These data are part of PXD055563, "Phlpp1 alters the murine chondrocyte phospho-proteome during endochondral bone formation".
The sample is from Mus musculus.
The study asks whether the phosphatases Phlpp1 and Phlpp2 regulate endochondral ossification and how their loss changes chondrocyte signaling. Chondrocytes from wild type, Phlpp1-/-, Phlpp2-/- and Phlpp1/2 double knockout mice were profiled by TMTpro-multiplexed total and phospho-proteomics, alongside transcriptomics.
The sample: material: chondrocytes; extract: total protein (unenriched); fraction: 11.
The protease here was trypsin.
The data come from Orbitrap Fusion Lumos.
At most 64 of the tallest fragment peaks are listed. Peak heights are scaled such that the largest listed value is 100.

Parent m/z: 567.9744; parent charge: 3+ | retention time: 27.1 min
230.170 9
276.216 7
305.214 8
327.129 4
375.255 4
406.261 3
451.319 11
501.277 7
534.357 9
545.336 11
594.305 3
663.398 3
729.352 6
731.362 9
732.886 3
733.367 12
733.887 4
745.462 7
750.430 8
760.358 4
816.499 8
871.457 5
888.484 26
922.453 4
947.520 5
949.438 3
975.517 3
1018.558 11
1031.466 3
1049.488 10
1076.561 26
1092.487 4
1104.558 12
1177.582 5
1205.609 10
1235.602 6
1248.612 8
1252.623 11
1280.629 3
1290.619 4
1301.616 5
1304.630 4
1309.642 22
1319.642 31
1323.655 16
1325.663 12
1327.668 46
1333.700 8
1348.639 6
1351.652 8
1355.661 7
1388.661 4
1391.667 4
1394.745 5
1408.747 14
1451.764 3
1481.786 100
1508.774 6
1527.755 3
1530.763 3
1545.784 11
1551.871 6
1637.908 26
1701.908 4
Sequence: (+304.21)-TRPNDSEM(+15.99)K(+304.21) (0.90)
Modifications: a TMTpro tag on the N-terminus, oxidation on M8 and a TMTpro tag on K9 | Molecular formula: C58[13C]14H122N16[15N]4O24S | Precursor mass error: +0.1 ppm | Matched intensity: 21% | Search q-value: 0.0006 | Species: Mus musculus
Fragment ions: 451.319 = y1; 406.261 = b1; 888.484 = b5; 975.517 = b6; 1104.558 = b7; 534.357 = y2-CH4SO; 663.398 = y3-CH4SO; 750.430 = y4-CH4SO; 545.336 = b2-NH3; 871.457 = b5-NH3; 947.520 = a6; 1076.561 = a7; 1701.908 = p; 305.214 = tag ion